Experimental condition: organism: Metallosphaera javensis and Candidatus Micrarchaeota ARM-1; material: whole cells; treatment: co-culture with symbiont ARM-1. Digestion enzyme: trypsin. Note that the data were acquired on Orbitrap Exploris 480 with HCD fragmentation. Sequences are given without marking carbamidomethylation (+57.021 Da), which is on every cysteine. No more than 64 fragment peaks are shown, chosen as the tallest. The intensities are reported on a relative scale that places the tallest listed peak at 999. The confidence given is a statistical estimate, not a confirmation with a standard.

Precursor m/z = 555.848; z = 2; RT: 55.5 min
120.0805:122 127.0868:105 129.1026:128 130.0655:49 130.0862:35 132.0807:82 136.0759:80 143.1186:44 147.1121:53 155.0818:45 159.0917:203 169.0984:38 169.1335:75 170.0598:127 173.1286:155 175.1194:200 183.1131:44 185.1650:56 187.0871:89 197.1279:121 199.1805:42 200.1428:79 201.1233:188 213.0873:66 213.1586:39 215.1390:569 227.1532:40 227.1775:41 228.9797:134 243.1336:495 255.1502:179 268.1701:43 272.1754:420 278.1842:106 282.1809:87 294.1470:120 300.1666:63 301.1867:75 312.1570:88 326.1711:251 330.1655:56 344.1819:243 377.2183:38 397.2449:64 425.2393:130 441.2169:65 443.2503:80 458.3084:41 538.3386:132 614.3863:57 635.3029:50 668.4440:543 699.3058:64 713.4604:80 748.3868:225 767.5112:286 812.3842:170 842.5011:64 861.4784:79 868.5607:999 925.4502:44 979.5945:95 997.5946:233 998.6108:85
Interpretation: VE[Methyl]TVIPALVR
ID confidence: 45%
Neutral mass: 1109.681 Da
Labelled peaks:
y8	868.5607
a2	215.1390
y6	668.4440
b2	243.1336
y7	767.5112
b3-H2O	326.1711
b3	344.1819
y1	175.1194
internal-TV	201.1233
internal-TV-CO	173.1286
y5-NH3	538.3386
b4-H2O	425.2393
y5 2+	278.1842
internal-IPA	282.1809
b4	443.2503
internal-VI-CO	185.1650
internal-TV-H2O	183.1131
y4	458.3084
internal-VI	213.1586
internal-PA	169.0984